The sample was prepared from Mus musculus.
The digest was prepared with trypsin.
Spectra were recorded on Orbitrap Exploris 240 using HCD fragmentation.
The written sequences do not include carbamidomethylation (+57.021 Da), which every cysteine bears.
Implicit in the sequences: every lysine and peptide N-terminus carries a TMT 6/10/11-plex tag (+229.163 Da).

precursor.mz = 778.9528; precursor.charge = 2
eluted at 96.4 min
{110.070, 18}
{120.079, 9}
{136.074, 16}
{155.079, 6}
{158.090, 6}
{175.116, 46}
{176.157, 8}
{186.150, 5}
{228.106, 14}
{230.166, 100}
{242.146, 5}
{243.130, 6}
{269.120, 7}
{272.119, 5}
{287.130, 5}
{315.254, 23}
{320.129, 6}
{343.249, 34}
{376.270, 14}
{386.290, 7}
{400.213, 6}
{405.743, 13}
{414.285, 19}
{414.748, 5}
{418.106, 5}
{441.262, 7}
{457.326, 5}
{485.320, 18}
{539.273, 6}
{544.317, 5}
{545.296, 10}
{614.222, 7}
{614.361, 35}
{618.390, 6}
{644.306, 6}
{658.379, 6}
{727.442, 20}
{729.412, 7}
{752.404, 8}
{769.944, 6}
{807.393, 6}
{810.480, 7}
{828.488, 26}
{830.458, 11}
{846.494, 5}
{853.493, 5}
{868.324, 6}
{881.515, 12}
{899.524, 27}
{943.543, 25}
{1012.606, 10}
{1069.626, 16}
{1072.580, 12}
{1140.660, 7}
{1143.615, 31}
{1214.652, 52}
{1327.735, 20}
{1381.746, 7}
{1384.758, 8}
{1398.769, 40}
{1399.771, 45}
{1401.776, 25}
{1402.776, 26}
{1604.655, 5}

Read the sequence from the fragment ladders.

The precursor at m/z 778.9528 with charge 2+ has a neutral mass of 1555.891 Da.

y series, reading in from the C-terminus, initial value water plus a proton (19.018):
y1 175.116: +156.098 = R
y(n) 545.296: +370.180 = an unassigned stretch
y(n) 658.379: +113.083 = L/I
y(n) 729.412: +71.033 = A
y(n) 830.458: +101.046 = T
y(n) 943.543: +113.085 = L/I
y(n) 1072.580: +129.037 = E
y(n) 1143.615: +71.035 = A
y(n) 1214.652: +71.037 = A
Gap from the last y ion to MH+: 342.25 = L/I with the terminal +229.16

The b-ion series, read from the N-terminus, with a start of 1.007 (one proton):
b1 343.249: +342.242 = L/I with the terminal +229.16
b2 414.285: +71.036 = A
b3 485.320: +71.035 = A
b4 614.361: +129.041 = E
b5 727.442: +113.081 = L/I
b6 828.488: +101.046 = T
b7 899.524: +71.036 = A
b8 1012.606: +113.082 = L/I
b9 1069.626: +57.020 = G
b10 1140.660: +71.034 = A
Gap from the last b ion to MH+ - H2O: 398.23 = an unassigned stretch

Given the precursor mass, the b ion at 1140.660 and the y ion at 175.116 break bonds that are 242.13 apart: tentatively E + L/I, order unknown

So far the sequence reads LAAELTALGA<gap 242.13>R, with masses in place of the unread parts. Mass does not tell L from I, so L stands for either.

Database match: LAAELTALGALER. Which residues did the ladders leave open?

242.13: LE, 242.127 by calculation
Its calculated mass is 1555.914 Da, and the precursor gives 1555.891.

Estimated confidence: 0.99
Explained peaks:
- y1-NH3, 158.090
- y1, 175.116
- tag ion, 230.166
- internal ALG, 242.146
- internal EL, 243.130
- internal AAE, 272.119
- y2-NH3, 287.130
- a1, 315.254
- b1, 343.249
- a2, 386.290
- y3-NH3, 400.213
- b2, 414.285
- a3, 457.326
- b3, 485.320
- y5, 545.296
- b4, 614.361
- y6, 658.379
- b5, 727.442
- y7, 729.412
- prec-H2O++, 769.944
- b6-H2O, 810.480
- b6, 828.488
- y8, 830.458
- b7-H2O, 881.515
- b7, 899.524
- y9, 943.543
- b8, 1012.606
- b9, 1069.626
- y10, 1072.580
- b10, 1140.660
- y11, 1143.615
- y12, 1214.652